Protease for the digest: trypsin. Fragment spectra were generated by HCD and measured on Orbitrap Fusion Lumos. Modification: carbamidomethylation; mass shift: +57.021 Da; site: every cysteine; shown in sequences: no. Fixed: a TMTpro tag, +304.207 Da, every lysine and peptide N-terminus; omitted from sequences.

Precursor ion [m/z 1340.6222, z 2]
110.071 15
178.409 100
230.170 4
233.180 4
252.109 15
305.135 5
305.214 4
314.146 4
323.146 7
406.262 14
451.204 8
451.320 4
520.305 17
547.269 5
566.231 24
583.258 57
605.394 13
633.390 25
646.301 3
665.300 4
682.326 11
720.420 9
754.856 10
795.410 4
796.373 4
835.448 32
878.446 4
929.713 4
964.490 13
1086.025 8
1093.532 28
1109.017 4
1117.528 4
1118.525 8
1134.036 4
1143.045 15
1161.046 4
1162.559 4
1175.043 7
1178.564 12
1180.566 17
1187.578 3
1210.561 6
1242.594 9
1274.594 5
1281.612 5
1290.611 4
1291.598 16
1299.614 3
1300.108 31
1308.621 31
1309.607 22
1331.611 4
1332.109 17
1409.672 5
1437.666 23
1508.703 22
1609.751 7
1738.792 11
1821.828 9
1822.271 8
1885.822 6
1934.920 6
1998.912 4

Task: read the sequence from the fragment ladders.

With m/z 1340.6222 and charge 2+, the precursor has a neutral mass of 2679.230 Da.

y series, reading in from the C-terminus, initial value water plus a proton (19.018):
y? 583.258: +564.240 = an unresolved gap
y? 682.326: +99.068 = V
y? 795.410: +113.084 = L/I
From the final y ion to the full peptide (MH+): 1884.83 = an unresolved gap

b ions: N-terminus first, starting mass one proton (1.007):
b1 406.262: +405.255 = T with the terminal +304.21
b2 520.305: +114.043 = N
b3 633.390: +113.085 = L/I
b4 720.420: +87.030 = S
b5 835.448: +115.028 = D
b6 964.490: +129.042 = E
b7 1093.532: +129.042 = E
b8 1180.566: +87.034 = S
b9 1309.607: +129.041 = E
b10 1437.666: +128.059 = Q
b11 1508.703: +71.037 = A
b12 1609.751: +101.048 = T
b13 1738.792: +129.041 = E
b14 1885.822: +147.030 = M(+15.99)
b15 1998.912: +113.090 = L/I

So far the sequence reads TNLSDEESEQATEM[+15.9949]LV[gap 564.240], with masses in place of the unread parts. L = Leu or Ile.

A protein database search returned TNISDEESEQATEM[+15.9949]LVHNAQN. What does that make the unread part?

HNAQN accounts for the 564.240 gap (calc. 564.240).
Its calculated mass is 2679.225 Da, and the precursor gives 2679.230.

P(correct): 0.99
Annotated peaks: y5 = 583.258; b5 = 835.448; parent-CH4SO²⁺ = 1308.621; b7 = 1093.532; b3 = 633.390; y5-NH3 = 566.231; b10 = 1437.666; b9 = 1309.607; b11 = 1508.703; b8 = 1180.566; b2 = 520.305; parent-NH3²⁺ = 1332.109; b9-H2O = 1291.598; immonium H = 110.071; internal HN = 252.109; b1 = 406.262; b6 = 964.490; a3 = 605.394; y6 = 682.326; b13 = 1738.792; b14-CH4SO = 1821.828; b4 = 720.420; internal HNAQ = 451.204; b18²⁺ = 1175.043; b12 = 1609.751; internal HNA = 323.146; b15-CH4SO = 1934.920; b19²⁺ = 1210.561; b14 = 1885.822; a10 = 1409.672; b20²⁺ = 1274.594; a9 = 1281.612; y8-CH4SO = 878.446; y6-NH3 = 665.300; y3-H2O = 314.146; b15 = 1998.912; parent-H2O²⁺ = 1331.611; b8-H2O = 1162.559; tag ion = 305.214; y7 = 795.410; b17-H2O²⁺ = 1109.017